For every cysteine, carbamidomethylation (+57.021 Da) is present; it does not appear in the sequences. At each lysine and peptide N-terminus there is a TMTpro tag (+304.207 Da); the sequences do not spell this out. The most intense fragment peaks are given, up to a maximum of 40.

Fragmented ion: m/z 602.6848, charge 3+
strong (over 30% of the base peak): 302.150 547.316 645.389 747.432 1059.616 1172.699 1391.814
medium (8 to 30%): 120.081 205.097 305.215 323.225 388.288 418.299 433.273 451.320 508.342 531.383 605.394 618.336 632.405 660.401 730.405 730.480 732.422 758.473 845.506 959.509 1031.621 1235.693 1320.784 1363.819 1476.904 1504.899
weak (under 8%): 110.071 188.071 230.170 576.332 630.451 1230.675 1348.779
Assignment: QNISPDKIPW
Match probability: 99%
Alternatives: none in contention
PTMs: only the fixed ones
Precursor mass error: -0.4 ppm
Bond coverage: 8 of 9
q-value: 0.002
Protein's organism: Rattus norvegicus
Order not fixed by the main ion series: P5-D6
Annotated peaks:
y1 205.097
y2 302.150
intact tag 305.215
b1 433.273
b2 547.316
a3 632.405
PDK internal 645.389
b3 660.401
b4-NH3 730.405
SPDK internal 732.422
b4 747.432
PDKI internal 758.473
b6 959.509
y6 1059.616
a7 1363.819
b7 1391.814
a8 1476.904
b8 1504.899

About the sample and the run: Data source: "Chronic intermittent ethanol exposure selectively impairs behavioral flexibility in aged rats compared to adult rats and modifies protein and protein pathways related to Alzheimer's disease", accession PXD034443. The sample was sourced from Rattus norvegicus. The sample: material: hippocampus; time: young adult (8 weeks old at start); tmt mix: ethanol gavage and water gavage rats; fraction: 7. Protein cleavage by trypsin. The instrument used was Q Exactive HF.